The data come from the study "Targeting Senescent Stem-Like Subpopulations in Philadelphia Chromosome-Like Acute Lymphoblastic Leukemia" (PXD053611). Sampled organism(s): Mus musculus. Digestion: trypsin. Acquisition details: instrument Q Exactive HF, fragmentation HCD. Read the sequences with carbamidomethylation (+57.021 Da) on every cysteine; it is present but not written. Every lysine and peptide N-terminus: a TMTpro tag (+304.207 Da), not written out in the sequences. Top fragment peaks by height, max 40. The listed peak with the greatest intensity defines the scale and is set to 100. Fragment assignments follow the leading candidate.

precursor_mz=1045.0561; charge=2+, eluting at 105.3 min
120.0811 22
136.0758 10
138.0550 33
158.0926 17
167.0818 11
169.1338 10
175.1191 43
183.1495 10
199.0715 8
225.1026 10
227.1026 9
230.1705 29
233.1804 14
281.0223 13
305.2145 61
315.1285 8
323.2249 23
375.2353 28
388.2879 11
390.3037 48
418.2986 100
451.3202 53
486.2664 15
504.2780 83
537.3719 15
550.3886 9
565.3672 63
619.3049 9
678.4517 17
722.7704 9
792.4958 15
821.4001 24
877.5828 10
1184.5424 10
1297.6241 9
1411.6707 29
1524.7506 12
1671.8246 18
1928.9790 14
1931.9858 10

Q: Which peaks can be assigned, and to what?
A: 175.12 y1 +R; 375.24 y3 +SL; 504.28 y4 +E; 619.30 y5 +D; 821.40 y7 +TT; 1184.54 y10 +SFE; 1297.62 y11 +L; 1411.67 y13 +GG; 1524.75 y14 +I; 1671.82 y15 +F; 418.30 b1 +L; 565.37 b2 +F; 678.45 b3 +I; 792.50 b5 +GG; 158.09 y1-NH3; 486.27 y4-H2O; 390.30 a1; 537.37 a2; 120.08 imm. F; 305.21 whole tag

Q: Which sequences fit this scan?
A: LFIGGLSFETTDESLR (0.90)

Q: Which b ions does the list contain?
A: b1, b2, b3 and b5.

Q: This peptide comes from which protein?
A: Heterogeneous nuclear ribonucleoprotein A1 (Hnrnpa1, P49312), residues 16 to 31.

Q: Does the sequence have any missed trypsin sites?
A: None.

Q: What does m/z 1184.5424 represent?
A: Peak m/z 1184.5424 -> y10: the last 10 residues (SFETTDESLR), charge 1+.